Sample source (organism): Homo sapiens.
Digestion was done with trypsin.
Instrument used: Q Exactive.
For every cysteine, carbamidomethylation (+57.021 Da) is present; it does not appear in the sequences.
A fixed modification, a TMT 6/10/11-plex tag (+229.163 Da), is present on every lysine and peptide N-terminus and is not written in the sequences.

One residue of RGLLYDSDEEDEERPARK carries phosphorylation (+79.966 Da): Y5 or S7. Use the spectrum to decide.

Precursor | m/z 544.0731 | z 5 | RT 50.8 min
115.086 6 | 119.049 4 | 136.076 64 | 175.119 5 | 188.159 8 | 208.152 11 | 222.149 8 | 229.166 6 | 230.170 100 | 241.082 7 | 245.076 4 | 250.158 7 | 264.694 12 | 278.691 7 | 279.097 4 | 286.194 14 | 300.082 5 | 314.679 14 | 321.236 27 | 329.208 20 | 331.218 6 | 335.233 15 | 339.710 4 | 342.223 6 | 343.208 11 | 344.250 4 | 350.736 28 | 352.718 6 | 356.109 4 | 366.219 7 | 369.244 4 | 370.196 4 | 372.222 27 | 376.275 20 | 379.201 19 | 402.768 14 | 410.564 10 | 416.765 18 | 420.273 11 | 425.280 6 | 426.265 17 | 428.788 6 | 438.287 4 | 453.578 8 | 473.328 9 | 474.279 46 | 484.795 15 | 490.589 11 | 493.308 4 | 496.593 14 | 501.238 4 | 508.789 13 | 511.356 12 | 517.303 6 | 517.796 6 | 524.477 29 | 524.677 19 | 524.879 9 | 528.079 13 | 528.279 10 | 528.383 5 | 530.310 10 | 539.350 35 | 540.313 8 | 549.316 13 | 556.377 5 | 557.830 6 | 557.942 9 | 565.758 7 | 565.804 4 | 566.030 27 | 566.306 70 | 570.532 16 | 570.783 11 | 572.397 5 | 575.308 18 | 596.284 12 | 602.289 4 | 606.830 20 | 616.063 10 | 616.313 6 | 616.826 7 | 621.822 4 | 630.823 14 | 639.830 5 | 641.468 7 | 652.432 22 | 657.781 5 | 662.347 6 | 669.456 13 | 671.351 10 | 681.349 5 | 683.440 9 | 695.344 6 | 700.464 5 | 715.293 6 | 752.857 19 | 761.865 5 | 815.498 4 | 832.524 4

b5++ at 416.765, b6++ at 474.279 and b5 at 832.524 can be explained by S7 but not by Y5. The location is S7: RGLLYDS[+79.9663]DEEDEERPARK.

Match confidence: confident, 99%
Peaks accounted for: [(376.275, "y1 +K"), (700.464, "y4 +PAR"), (350.736, "y4++"), (428.788, "y5++ +R"), (286.194, "y5+++"), (493.308, "y6++ +E"), (329.208, "y6+++"), (557.830, "y7++ +E"), (372.222, "y7+++"), (410.564, "y8+++ +D"), (453.578, "y9+++ +E"), (496.593, "y10+++ +E"), (222.149, "b2++ +RG"), (556.377, "b3 +L"), (278.691, "b3++"), (669.456, "b4 +L"), (335.233, "b4++"), (832.524, "b5 +Y"), (416.765, "b5++"), (474.279, "b6++ +D"), (683.440, "y4-NH3"), (342.223, "y4-NH3++"), (420.273, "y5-NH3++"), (484.795, "y6-NH3++"), (549.316, "y7-NH3++"), (606.830, "y8-NH3++"), (671.351, "y9-NH3++"), (425.280, "b2-H2O"), (426.265, "b2-NH3"), (539.350, "b3-NH3"), (652.432, "b4-NH3"), (815.498, "b5-NH3"), (508.789, "b7-H3PO4++"), (566.306, "b8-H3PO4++"), (630.823, "b9-H3PO4++"), (695.344, "b10-H3PO4++"), (752.857, "b11-H3PO4++"), (528.383, "a3"), (641.468, "a4"), (524.477, "parent-H3PO4^5"), (245.076, "DE internal"), (279.097, "YD internal"), (136.076, "Y immonium"), (230.170, "cleaved tag"), (524.677, "parent-H3PO4^5 isotope"), (524.879, "parent-H3PO4^5 2nd isotope")]